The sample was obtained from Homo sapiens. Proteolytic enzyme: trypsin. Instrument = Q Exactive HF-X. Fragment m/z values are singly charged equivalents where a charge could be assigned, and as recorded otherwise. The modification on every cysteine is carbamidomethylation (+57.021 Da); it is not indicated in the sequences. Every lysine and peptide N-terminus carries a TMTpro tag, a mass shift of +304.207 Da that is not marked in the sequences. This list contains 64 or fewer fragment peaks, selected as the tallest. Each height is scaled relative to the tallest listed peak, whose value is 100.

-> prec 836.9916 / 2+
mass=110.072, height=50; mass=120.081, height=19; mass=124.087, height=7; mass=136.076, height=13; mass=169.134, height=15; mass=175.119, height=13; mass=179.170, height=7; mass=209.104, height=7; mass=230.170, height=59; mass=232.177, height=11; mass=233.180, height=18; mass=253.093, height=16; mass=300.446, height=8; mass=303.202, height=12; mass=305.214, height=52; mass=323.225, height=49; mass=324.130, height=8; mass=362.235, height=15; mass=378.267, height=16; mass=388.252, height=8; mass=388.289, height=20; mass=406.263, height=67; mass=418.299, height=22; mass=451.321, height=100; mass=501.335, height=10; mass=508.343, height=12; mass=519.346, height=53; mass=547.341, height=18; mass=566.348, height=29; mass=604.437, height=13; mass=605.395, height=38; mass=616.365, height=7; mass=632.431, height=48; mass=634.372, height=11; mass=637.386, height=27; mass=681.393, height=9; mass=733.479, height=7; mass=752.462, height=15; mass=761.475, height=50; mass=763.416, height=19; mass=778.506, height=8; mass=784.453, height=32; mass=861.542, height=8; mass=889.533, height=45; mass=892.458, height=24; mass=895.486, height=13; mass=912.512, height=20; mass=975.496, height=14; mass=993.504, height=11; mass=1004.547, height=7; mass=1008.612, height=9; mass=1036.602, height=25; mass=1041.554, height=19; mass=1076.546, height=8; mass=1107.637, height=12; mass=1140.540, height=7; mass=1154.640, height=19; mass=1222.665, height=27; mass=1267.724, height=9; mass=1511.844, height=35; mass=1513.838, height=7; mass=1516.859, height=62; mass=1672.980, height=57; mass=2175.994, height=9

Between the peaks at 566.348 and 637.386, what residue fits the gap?
The residue mass of alanine (A) is 71.037, which matches the gap of 71.038.

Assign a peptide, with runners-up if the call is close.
{"TLLEQFADK": "99%"}

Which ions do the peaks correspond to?
451.321: y1 +K | 566.348: y2 +D | 637.386: y3 +A | 784.453: y4 +F | 912.512: y5 +Q | 1041.554: y6 +E | 1154.640: y7 +L | 1267.724: y8 +L | 406.263: b1 +T | 519.346: b2 +L | 632.431: b3 +L | 761.475: b4 +E | 889.533: b5 +Q | 1036.602: b6 +F | 1107.637: b7 +A | 1222.665: b8 +D | 895.486: y5-NH3 | 501.335: b2-H2O | 378.267: a1 | 604.437: a3 | 733.479: a4 | 861.542: a5 | 1008.612: a6 | 1672.980: precursor | 120.081: immonium F | 305.214: tag ion